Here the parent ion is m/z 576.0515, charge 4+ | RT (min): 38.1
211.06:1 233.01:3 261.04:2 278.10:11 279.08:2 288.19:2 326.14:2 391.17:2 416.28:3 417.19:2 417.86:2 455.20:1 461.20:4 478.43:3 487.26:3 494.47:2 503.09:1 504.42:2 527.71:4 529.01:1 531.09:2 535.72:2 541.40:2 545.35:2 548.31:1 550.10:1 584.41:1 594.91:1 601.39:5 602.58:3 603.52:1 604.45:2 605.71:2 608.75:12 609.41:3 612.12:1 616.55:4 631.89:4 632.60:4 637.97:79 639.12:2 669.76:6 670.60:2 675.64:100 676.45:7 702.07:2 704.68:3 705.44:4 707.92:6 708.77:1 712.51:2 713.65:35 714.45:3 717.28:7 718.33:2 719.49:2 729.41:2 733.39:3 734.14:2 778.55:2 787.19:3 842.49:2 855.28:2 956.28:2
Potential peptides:
* YNISDSRPHVQQFQNAIRK | 99%
Modified residues: none
Mass error: -0.2 ppm
Intensity explained: 68%
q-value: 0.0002
Stretches of unproven order: Y1-N2, D5-R7, P8-H9, V10-F13, I17-K19
Fragment ions: 278.10 [b2], 391.17 [b3], 416.28 [y3], 461.20 [b4-17], 487.26 [y4], 601.39 [y5], 608.75 [y15^3], 616.55 [y10^2], 637.97 [y16^3], 675.64 [y17^3], 713.65 [b12^2 or y18^3], 729.41 [y6], 733.39 [y12^2]

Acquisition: The sample material stems from Saccharomyces cerevisiae. Sample conditions: material: cells; treatment: DSSO crosslinking 2.5 mM; extract: GFP-Trap pull-down. Digestion of the proteins employed trypsin. Recorded with CID fragmentation (instrument: LTQ Orbitrap Velos). Low-resolution MS/MS; allow 0.5 m/z on fragment masses.